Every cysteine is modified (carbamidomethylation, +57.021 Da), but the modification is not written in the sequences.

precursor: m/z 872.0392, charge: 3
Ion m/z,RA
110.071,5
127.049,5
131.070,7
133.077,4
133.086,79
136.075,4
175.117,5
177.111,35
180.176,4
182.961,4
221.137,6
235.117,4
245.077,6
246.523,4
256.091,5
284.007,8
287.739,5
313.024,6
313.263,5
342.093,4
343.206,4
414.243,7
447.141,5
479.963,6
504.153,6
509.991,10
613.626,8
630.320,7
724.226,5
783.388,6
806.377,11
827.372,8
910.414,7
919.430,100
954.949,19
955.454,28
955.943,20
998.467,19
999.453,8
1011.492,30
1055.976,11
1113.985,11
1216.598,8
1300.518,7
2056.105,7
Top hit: GSEDDDSAPETTGHGFPHFSEAPAR - 90%
PTMs: none; Theoretical neutral mass: 2613.1004 Da; Error: -1.8 ppm; Share of listed intensity explained: 50%; Bonds covered: 10 of 24; From protein: DNA-directed primase/polymerase protein (PRIMPOL, Q96LW4); Location: 201-225; Protein's organism: Homo sapiens; Precursor neutral mass: 2613.096 Da
Assignments: imm(H) = 110.071, b2-H2O = 127.049, y1 = 175.117, internal PH = 235.117, internal ED = 245.077, b3-H2O = 256.091, y3 = 343.206, y4 = 414.243, b5 = 504.153, y6 = 630.320, y15²⁺ = 806.377, y17-H2O²⁺ = 910.414, y17²⁺ = 919.430, y18²⁺ = 954.949, y18²⁺ M+1 = 955.454, y19²⁺ = 998.467, y9 = 1011.492, y20²⁺ = 1055.976

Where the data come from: The biological source of the sample is Homo sapiens. Fragmentation mode: HCD.